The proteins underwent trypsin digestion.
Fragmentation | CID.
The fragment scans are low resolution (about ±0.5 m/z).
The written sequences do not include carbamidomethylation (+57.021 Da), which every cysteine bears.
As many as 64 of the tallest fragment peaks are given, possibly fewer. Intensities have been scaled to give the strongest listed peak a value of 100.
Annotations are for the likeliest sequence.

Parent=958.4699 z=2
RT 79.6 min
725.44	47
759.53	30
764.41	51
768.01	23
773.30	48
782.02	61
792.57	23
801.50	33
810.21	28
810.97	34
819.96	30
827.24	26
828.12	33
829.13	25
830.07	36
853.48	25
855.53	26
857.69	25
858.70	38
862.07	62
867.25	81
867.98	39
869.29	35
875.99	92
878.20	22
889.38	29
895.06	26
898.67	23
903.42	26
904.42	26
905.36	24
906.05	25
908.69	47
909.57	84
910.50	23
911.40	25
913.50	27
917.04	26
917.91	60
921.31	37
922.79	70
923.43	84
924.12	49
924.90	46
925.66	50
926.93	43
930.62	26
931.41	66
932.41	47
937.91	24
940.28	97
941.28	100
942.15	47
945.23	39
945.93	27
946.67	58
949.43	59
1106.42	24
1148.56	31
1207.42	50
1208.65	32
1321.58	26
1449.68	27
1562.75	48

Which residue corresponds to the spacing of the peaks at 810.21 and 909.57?
The gap comes to 99.36. The residue that fits is valine (V), residue mass 99.07.

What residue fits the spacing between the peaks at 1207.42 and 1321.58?
The match is asparagine (N): gap 114.16, residue mass 114.04.

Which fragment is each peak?
810.21: y7, 909.57: y8 +V, 830.07: y14^2, 1106.42: b10, 1207.42: b11 +T, 1321.58: b12 +N, 1449.68: b13 +Q, 1562.75: b14 +I, 949.43: prec-H2O^2, 910.50: y8+i

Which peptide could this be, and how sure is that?
LGSPLSWEHVTNQIGMF (very strong)

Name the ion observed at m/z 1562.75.
Peak at m/z 1562.75, assigned b14: the first 14 residues (LGSPLSWEHVTNQI), charge 1+.

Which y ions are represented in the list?
y7, y8 and y14.